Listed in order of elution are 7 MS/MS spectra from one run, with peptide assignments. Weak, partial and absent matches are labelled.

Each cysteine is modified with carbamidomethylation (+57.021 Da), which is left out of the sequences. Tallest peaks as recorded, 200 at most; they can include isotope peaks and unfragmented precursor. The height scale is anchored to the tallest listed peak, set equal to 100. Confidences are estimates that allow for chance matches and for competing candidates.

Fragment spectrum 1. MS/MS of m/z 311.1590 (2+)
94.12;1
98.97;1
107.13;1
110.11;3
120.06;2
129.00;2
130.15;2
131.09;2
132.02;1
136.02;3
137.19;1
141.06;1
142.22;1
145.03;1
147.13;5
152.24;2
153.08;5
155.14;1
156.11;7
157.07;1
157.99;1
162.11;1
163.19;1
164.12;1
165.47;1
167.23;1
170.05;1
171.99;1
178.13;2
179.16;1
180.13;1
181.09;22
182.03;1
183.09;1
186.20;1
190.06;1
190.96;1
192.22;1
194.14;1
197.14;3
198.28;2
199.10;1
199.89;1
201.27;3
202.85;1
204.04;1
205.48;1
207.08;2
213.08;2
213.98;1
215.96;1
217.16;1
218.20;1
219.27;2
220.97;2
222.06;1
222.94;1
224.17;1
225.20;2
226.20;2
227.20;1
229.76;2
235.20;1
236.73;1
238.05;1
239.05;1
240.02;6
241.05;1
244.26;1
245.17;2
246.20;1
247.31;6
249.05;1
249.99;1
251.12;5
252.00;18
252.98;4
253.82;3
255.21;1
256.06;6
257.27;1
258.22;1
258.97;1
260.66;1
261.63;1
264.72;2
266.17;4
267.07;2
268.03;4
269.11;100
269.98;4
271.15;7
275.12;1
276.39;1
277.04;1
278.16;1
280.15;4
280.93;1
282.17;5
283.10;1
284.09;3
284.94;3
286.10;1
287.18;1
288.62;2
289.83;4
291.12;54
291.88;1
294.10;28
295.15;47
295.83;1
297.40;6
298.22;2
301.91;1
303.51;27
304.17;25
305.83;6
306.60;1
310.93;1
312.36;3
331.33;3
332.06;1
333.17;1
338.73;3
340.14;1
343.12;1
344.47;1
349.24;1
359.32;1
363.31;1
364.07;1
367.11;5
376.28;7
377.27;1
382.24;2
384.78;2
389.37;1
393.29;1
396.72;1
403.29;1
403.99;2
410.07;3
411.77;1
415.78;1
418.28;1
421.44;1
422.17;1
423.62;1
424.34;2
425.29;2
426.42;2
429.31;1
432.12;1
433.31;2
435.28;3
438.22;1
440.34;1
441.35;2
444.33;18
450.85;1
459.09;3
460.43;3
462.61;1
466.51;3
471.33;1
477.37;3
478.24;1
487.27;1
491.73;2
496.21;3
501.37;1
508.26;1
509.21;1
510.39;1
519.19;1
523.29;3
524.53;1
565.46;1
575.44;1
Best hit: none found

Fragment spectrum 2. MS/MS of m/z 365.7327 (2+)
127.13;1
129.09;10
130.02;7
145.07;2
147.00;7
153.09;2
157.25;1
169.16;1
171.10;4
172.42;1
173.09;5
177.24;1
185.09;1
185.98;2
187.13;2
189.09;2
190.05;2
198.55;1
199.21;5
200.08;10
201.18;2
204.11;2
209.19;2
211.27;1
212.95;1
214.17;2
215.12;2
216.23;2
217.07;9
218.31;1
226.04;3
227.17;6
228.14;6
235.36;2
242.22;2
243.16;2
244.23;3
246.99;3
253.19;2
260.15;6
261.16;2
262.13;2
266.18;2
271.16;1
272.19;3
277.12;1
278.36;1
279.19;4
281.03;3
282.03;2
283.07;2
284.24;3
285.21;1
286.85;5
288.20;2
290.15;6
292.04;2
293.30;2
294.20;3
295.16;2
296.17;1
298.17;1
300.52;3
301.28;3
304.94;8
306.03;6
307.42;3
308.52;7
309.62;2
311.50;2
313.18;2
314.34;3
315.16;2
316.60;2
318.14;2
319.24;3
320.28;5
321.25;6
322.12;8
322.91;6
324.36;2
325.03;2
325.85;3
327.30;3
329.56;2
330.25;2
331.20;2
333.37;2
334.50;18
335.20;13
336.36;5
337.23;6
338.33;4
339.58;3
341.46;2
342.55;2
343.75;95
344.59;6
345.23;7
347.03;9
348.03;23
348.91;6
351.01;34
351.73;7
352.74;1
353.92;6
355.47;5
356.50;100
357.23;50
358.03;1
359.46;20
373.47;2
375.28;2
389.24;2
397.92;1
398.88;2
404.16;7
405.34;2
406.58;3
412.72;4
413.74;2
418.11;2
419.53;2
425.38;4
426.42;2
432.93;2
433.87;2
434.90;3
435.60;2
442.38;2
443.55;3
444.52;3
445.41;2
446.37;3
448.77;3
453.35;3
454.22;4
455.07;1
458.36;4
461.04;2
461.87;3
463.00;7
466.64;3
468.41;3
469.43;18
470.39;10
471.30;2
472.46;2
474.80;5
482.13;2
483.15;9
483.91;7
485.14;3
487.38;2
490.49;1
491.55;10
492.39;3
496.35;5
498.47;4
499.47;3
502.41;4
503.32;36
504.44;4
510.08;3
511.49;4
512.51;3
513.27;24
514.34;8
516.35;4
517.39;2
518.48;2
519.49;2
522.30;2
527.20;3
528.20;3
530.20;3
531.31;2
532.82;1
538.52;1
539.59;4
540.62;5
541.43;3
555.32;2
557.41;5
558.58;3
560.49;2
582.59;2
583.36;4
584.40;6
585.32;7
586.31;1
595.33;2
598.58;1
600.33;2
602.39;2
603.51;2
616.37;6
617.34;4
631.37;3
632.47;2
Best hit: no peptide assigned

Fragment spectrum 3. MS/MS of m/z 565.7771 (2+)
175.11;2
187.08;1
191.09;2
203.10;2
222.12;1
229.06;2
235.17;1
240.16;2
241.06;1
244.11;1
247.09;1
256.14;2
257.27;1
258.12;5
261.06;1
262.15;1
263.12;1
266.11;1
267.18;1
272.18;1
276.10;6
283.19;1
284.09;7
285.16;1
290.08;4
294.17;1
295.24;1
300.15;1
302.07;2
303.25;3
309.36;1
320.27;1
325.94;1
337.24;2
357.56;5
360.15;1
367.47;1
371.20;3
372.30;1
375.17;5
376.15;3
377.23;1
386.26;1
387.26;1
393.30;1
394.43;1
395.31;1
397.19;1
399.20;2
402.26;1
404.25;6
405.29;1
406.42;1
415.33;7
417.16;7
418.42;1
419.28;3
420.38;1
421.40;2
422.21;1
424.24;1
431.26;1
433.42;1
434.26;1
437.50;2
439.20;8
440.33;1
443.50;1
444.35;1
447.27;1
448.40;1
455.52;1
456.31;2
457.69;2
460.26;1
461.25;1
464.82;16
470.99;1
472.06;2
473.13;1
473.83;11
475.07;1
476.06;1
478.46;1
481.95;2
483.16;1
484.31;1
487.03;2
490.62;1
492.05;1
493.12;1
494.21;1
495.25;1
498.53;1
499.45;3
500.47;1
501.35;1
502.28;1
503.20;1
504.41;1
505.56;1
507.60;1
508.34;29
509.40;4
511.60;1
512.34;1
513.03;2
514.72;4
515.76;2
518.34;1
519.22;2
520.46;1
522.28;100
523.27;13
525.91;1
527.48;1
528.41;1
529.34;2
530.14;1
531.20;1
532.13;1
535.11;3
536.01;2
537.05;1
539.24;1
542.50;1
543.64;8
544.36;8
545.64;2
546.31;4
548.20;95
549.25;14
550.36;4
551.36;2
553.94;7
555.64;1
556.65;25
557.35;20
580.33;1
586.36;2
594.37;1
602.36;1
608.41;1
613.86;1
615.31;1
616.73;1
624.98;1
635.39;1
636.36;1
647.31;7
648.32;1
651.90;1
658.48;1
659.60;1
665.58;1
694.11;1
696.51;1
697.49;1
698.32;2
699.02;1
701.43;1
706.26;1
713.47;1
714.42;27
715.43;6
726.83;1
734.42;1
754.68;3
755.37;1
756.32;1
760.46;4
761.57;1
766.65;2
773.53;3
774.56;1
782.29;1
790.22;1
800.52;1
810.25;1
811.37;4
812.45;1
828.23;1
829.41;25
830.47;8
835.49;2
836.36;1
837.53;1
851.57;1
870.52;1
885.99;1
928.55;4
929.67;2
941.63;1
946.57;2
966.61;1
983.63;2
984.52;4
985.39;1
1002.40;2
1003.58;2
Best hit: DSVDFYTRK
Assignment confidence: 99%
Mods: none | Elemental formula: C50H75N13O17 | Error: -0.7 ppm | Share of listed intensity explained: 24%
Matched peaks: 203.10 (b2), 302.07 (b3), 303.25 (y2), 404.25 (y3), 405.29 (y3 iso1), 417.16 (b4), 464.82 (y7²⁺), 508.34 (y8²⁺), 546.31 (b5-H2O), 556.65 (precursor-H2O²⁺), 714.42 (y5), 715.43 (y5 iso1), 829.41 (y6), 830.47 (y6 iso1), 928.55 (y7), 929.67 (y7 iso1), 984.52 (b8), 985.39 (b8 iso1)

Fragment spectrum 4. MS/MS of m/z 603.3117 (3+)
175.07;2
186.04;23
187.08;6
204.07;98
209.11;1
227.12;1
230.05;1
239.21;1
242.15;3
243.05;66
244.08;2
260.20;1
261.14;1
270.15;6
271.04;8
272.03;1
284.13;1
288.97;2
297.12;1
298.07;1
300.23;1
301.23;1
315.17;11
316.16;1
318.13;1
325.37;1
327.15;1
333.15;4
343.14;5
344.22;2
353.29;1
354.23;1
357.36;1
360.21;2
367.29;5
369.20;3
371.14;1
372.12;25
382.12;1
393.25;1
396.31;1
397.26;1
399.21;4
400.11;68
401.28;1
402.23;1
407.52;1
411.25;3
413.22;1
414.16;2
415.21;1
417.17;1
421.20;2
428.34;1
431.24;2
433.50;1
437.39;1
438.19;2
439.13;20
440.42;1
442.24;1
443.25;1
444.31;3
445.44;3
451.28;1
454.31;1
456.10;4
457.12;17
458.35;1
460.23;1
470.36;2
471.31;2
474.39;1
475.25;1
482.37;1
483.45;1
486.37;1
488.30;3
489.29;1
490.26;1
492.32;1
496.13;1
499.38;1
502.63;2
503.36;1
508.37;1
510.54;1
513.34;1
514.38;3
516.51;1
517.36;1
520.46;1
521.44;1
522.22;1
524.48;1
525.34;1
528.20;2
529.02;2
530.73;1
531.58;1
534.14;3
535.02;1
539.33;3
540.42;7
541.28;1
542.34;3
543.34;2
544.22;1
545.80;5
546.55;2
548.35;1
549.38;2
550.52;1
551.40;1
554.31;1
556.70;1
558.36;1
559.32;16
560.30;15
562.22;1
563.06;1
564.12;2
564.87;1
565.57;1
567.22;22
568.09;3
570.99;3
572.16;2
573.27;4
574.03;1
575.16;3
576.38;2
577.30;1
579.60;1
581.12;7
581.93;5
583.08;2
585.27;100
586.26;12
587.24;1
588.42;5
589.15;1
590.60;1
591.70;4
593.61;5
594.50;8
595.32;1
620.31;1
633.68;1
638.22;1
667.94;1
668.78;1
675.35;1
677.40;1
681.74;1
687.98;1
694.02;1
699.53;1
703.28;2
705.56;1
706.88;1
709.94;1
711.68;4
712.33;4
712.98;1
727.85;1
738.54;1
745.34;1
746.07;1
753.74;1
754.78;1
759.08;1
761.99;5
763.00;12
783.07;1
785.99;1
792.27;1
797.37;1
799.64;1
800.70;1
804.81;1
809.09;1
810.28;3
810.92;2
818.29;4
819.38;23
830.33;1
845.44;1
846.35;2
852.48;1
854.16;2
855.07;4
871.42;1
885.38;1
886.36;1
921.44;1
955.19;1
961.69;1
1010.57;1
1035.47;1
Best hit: unknown

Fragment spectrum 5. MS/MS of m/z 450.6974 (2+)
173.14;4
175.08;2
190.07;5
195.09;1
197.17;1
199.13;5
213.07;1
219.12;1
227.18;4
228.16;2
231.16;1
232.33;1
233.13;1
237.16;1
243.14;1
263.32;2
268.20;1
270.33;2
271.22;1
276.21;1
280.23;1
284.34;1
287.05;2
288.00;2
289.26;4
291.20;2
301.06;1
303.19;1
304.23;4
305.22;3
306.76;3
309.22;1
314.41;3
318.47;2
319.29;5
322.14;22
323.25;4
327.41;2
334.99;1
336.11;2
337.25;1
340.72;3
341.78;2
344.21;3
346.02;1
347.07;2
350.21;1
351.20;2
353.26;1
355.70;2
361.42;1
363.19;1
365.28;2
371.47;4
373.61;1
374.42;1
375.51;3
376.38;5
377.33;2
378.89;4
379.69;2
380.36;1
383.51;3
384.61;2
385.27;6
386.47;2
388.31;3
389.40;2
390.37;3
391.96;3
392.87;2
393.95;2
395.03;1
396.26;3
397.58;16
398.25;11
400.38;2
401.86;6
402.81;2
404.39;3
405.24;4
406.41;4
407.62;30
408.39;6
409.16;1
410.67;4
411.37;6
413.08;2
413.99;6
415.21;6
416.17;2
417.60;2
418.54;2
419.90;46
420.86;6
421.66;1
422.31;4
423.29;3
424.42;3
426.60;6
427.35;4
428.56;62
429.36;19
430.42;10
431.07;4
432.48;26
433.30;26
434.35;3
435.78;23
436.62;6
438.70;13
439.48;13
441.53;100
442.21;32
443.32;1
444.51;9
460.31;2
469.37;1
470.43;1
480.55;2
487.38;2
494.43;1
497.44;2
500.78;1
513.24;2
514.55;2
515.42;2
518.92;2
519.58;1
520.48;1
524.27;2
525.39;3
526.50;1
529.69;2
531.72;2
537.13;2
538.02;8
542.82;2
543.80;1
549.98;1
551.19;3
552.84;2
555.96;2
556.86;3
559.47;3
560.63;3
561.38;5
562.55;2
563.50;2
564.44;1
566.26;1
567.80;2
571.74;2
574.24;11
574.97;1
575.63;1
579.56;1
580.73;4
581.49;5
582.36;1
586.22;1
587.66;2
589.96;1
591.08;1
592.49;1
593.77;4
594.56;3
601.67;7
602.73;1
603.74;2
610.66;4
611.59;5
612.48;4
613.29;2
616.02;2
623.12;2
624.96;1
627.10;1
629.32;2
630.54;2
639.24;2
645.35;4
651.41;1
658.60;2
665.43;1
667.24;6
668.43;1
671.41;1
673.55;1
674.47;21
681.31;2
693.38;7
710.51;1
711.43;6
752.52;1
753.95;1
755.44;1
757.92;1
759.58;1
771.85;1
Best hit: not identified

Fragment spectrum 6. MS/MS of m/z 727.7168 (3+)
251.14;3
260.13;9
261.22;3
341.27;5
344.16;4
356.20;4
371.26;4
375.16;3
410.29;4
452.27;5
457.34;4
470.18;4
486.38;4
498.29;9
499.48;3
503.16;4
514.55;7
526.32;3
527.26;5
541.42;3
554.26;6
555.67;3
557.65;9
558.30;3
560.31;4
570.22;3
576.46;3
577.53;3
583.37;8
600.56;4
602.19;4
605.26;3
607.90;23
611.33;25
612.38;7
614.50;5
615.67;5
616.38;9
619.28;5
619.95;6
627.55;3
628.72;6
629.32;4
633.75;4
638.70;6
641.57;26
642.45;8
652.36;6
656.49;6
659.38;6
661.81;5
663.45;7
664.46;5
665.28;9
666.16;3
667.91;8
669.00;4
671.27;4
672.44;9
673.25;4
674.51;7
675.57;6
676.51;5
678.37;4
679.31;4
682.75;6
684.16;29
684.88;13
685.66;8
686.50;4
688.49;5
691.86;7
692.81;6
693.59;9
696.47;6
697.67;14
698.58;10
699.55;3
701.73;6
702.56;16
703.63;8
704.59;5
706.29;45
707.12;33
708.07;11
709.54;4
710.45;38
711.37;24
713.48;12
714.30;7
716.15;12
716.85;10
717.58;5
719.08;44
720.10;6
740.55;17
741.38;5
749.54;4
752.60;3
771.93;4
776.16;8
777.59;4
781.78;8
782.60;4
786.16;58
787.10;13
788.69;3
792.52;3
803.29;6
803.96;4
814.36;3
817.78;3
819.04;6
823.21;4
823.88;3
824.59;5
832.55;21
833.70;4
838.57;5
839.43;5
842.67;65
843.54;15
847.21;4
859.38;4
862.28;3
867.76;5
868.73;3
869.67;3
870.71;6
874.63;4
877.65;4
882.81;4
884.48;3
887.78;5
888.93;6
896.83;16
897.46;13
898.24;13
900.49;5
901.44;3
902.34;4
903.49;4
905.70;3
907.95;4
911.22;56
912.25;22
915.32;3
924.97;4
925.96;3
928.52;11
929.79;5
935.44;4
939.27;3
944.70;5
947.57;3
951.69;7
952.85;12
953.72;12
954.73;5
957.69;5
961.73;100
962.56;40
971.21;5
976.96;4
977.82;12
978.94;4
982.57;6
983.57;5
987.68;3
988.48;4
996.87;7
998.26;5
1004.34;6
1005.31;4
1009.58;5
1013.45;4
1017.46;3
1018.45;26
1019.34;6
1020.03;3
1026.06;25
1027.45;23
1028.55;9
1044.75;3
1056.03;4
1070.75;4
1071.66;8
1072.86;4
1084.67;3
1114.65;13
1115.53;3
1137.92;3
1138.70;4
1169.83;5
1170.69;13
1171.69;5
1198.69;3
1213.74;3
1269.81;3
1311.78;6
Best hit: MGATHIINIREQDALEEIK
Assignment confidence: 99%
Mods: none | Elemental formula: C93H157N27O31S | Error: +1.2 ppm | Share of listed intensity explained: 32%
Matched peaks: 260.13 (y2 or b3), 498.29 (b5), 499.48 (b5 iso1), 607.90 (y15³⁺), 611.33 (b6), 612.38 (b6 iso1), 641.57 (y16³⁺ or b17³⁺), 665.28 (y17³⁺), 672.44 (y11²⁺), 702.56 (y6), 703.63 (y6 iso1), 706.29 (b7-H2O), 740.55 (b13²⁺), 786.16 (y13²⁺), 832.55 (b15²⁺), 842.67 (y14²⁺), 896.83 (b16²⁺), 911.22 (y15²⁺), 928.52 (y8-NH3), 961.73 (y16²⁺ or b17²⁺), 1018.45 (b18²⁺)

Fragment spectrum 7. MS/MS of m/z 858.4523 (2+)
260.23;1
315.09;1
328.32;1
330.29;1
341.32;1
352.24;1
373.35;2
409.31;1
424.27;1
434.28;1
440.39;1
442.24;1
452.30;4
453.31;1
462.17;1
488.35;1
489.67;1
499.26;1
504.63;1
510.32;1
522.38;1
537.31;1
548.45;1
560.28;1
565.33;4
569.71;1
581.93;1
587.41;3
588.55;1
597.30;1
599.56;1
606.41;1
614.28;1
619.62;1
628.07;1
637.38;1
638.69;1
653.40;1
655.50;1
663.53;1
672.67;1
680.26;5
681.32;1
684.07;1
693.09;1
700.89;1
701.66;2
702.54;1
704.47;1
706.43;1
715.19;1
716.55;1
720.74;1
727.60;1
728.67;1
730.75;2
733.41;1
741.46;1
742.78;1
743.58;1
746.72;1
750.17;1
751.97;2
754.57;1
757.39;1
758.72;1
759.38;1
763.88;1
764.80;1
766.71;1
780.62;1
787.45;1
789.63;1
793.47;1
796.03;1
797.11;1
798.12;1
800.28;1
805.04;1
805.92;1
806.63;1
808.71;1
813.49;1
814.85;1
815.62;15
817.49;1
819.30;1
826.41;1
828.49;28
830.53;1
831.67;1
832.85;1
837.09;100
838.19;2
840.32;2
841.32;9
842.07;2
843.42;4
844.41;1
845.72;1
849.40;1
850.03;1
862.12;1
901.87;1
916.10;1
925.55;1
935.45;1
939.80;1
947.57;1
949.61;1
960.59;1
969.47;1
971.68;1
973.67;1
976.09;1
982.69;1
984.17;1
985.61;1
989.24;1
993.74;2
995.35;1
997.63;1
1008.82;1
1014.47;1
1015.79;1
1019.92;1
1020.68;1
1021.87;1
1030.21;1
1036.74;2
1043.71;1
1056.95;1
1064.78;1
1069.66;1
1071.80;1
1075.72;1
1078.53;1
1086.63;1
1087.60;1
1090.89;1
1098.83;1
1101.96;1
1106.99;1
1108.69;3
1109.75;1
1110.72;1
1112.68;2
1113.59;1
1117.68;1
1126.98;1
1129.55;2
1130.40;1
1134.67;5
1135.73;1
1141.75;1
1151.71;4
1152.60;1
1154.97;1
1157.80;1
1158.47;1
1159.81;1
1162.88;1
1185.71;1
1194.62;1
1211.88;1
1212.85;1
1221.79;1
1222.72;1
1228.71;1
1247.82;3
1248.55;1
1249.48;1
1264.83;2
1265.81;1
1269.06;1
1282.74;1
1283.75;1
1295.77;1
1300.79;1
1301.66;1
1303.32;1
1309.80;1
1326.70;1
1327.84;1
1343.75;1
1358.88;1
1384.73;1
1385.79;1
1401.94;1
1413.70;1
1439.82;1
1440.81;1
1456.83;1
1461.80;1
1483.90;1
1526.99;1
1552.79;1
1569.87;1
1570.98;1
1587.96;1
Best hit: no peptide assigned

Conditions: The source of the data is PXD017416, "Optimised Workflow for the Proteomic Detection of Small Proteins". Sample from Bacillus subtilis subsp. subtilis str. 168. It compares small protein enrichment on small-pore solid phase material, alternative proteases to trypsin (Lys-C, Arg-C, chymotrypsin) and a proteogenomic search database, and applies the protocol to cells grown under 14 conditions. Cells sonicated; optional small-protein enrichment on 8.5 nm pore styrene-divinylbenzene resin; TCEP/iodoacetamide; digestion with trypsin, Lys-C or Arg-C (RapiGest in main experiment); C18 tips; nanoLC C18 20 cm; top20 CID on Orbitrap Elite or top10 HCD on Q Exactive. Conditions of this sample: strain: 168 trp+; material: cells; extract: Lys-C digest; method: LTQ Orbitrap Elite, CID. Enzyme: trypsin. Fragmentation was carried out by CID. Expect fragment mass errors of up to 0.5 m/z.